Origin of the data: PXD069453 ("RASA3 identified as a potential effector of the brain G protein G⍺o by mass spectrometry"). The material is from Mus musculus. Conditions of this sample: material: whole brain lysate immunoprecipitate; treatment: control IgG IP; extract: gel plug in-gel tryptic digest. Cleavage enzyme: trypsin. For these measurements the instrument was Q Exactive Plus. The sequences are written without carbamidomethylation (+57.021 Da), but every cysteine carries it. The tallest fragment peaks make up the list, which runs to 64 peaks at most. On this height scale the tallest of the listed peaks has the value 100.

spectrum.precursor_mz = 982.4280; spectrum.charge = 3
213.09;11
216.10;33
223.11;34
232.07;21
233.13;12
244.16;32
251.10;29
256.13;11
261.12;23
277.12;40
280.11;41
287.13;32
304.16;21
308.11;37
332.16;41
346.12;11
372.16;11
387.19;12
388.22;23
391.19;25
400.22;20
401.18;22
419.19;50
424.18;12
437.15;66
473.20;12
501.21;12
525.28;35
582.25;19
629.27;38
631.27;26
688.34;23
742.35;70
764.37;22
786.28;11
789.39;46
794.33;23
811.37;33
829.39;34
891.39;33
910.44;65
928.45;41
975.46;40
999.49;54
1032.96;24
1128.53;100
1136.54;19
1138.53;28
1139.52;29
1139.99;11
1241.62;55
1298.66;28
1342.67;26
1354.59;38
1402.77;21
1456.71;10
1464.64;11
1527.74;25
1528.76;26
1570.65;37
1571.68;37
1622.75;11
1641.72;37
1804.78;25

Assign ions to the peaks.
[(244.16, "y2 +PK"), (388.22, "y4 +GS"), (525.28, "y5 +H"), (688.34, "y6 +Y"), (789.39, "y7 +T"), (975.46, "y8 +W"), (1138.53, "y9 +Y"), (1354.59, "y11 +SE"), (1641.72, "y14 +ASE"), (1804.78, "y15 +Y"), (1032.96, "y17^2 +PY"), (251.10, "b2 +YS"), (419.19, "b4 +PA"), (582.25, "b5 +Y"), (401.18, "b4-H2O"), (223.11, "a2"), (391.19, "a4"), (256.13, "int(SPA)"), (332.16, "int(PAY)"), (424.18, "int(PYY)"), (473.20, "int(PDPY)"), (631.27, "int(PAYSPD)")]

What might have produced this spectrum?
{"YSPAYSPDPYYASESEYWTYHGSPK": "99%"}